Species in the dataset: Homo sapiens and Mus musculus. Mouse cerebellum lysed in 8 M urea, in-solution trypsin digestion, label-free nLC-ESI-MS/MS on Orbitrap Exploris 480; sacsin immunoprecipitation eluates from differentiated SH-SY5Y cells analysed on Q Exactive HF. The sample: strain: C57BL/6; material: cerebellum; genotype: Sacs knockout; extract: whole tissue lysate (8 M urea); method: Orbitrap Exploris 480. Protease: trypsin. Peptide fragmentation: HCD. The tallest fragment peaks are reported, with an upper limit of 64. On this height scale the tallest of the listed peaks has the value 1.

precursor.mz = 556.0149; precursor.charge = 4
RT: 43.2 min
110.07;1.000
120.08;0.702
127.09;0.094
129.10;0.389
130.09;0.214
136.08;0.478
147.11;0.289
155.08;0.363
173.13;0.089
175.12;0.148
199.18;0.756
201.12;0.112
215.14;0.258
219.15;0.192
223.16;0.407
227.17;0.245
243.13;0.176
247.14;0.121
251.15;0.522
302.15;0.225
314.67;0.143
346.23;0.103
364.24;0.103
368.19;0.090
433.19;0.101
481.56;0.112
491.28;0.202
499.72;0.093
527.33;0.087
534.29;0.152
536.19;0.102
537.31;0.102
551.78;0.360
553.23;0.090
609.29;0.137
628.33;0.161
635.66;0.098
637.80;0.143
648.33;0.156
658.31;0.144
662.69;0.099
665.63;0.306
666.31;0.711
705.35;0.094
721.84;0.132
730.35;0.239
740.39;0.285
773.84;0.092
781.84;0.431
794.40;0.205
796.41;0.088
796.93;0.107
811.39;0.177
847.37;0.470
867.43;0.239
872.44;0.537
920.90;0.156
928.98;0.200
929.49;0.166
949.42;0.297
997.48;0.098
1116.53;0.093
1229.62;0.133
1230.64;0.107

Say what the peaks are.
110.07	imm. H
120.08	imm. F
127.09	internal-PG-CO
155.08	internal-PG
175.12	y1
199.18	a2
227.17	b2
302.15	internal-PGF
368.19	y10+++
433.19	internal-PGFM
551.78	y10++
609.29	y11++
637.80	y12++
665.63	y19+++
666.31	y13++
721.84	y14-NH3++
730.35	y14++
781.84	y15++
847.37	y16++
920.90	y17++
949.42	y18++

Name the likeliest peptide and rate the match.
IIPGFMCQGGDFTRHNGTGGR - 99%

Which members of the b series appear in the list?
b2.

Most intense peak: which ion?
The ion at m/z 110.07 is imm. H, corresponding to the immonium ion of histidine.

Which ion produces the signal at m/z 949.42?
That peak, m/z 949.42, is y18++: the last 18 residues (GFMCQGGDFTRHNGTGGR), charge 2+.

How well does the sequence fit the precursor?
The calculated value is m/z 556.0152, and the resulting error is -0.5 ppm.